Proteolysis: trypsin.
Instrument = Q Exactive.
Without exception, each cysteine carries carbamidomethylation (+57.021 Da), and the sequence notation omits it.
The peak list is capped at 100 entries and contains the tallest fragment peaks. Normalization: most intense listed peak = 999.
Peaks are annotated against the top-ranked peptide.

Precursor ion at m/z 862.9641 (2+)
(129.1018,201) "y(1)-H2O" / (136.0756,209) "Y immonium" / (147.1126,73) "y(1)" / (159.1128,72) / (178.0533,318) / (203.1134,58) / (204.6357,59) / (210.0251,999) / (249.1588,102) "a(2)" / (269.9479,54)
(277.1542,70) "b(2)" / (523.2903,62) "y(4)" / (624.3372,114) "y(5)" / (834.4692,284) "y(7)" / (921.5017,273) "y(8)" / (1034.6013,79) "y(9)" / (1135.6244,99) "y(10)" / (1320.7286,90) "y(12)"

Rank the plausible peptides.
IYQGQTISPITFQTK
Assignment confidence: 99%

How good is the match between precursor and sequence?
Using the theoretical m/z of 862.9645, one obtains an error of -0.5 ppm.